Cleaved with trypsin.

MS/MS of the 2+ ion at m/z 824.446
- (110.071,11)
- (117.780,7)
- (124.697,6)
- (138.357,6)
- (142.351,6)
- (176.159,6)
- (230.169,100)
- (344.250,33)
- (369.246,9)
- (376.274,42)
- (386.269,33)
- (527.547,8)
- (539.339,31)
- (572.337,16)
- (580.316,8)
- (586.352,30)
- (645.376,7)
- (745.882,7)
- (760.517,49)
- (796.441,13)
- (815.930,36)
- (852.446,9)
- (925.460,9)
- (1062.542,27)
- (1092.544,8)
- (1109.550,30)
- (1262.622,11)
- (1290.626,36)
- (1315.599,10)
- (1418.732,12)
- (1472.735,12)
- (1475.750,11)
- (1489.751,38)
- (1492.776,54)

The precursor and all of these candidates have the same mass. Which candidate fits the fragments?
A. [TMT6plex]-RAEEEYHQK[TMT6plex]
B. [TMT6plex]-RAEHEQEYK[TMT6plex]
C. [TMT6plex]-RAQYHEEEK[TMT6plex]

The peptide is [TMT6plex]-RAEHEQEYK[TMT6plex] (B). A count of matched b and y ions gives 5 for A, 9 for B and 3 for C.

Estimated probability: 0.98
Assigned peaks:
110.071,imm. H
230.169,intact tag
376.274,y1
386.269,b1
539.339,y2
586.352,b3
796.441,y4
815.930,precursor-NH3++
852.446,b5
1062.542,y6
1092.544,b7-NH3
1109.550,b7
1262.622,y8